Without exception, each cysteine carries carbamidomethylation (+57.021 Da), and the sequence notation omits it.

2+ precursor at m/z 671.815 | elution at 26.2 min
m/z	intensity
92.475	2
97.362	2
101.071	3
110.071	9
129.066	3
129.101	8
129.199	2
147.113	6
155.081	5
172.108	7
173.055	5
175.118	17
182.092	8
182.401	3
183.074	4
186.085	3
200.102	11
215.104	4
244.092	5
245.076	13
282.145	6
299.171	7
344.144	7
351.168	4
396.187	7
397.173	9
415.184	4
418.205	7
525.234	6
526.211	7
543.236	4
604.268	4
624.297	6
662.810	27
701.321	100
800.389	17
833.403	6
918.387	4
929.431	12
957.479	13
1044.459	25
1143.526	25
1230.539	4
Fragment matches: 175.12 y1 +R, 418.21 y4 +AGD, 604.27 y6 +GE, 701.32 y7 +P, 351.17 y7²⁺, 800.39 y8 +V, 929.43 y9 +E, 1044.46 y10 +D, 1143.53 y11 +V, 200.10 b2 +QA, 299.17 b3 +V, 543.24 b5 +DE, 182.09 b2-H2O, 183.07 b2-NH3, 282.15 b3-NH3, 396.19 b4-H2O, 397.17 b4-NH3, 525.23 b5-H2O, 526.21 b5-NH3, 624.30 b6-H2O, 101.07 a1, 172.11 a2, 662.81 p-H2O²⁺, 129.07 AG internal, 155.08 PG internal, 173.06 GD internal, 215.10 VD internal, 244.09 AGD internal, 245.08 DE internal, 344.14 VDE internal, 415.18 AVDE internal
Putative peptide: QAVDEVPGEAGDR
Estimated confidence: 99%
Chemical formula: C54H87N17O23
Matched intensity: 85%
Bonds covered: 8 of 12
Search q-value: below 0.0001
Precursor neutral mass: 1341.615 Da
Order not shown by the fragments: Q1-A2, G8-E9, A10-D12

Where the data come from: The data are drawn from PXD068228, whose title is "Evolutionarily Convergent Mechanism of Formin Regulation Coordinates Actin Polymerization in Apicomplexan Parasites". The sample comes from Toxoplasma gondii ME49. Sample details: strain: ME49; extract: in-gel tryptic digest. Digestion was done with trypsin. Tandem mass spectra were obtained on Orbitrap Eclipse.